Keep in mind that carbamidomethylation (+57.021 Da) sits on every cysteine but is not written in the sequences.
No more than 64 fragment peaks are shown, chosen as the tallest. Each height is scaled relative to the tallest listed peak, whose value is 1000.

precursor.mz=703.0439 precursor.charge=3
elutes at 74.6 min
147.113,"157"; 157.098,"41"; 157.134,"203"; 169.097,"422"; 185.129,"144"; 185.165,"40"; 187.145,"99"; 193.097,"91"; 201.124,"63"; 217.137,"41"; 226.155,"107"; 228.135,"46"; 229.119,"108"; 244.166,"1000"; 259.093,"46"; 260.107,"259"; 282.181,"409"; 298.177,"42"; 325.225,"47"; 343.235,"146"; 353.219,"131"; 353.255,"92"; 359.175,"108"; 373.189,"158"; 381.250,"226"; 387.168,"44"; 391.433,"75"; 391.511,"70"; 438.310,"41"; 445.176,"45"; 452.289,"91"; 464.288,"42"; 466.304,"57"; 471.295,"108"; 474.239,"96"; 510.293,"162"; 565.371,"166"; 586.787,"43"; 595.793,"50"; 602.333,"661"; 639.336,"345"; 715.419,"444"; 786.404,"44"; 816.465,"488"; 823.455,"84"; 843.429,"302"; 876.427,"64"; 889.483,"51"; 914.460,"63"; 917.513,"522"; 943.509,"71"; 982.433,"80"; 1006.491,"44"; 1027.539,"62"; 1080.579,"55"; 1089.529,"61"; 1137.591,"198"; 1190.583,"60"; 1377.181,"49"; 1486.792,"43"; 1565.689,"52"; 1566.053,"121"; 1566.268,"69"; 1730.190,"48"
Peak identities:
147.113: y1 +K
244.166: y2 +P
343.235: y3 +V
471.295: y4 +Q
602.333: y5 +M
715.419: y6 +I
816.465: y7 +T
917.513: y8 +T
1080.579: y9 +Y
1137.591: y10 +G
185.129: b2 +IA
282.181: b3 +P
353.219: b4 +A
466.304: b5 +L
565.371: b6 +V
823.455: b8 +EE
1027.539: b10 +FG
226.155: y2-H2O
325.225: y3-H2O
157.134: a2
438.310: a5
169.097: internal-AP
201.124: internal-VE-CO
228.135: internal-QV
229.119: internal-VE
259.093: internal-EE
260.107: internal-MQ
359.175: internal-MQV
373.189: internal-IMQ
381.250: internal-PALV
474.239: internal-TIMQ
510.293: internal-PALVE
639.336: internal-PALVEE
Rank 1: IAPALVEEFGYTTIMQVPK
Confidence: 99%
Modifications: none
Formula: C98H155N21O28S
Precursor mass error: +1.3 ppm
Protein: Large ribosomal subunit protein uL5 (rplE, A0A0B7GX58)
Position in protein: 16-34
Order not fixed by the main ion series: I1-A2

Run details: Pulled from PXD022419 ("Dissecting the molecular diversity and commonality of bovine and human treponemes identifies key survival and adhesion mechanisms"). Enzyme: trypsin. Mass spectrometer used: Q Exactive.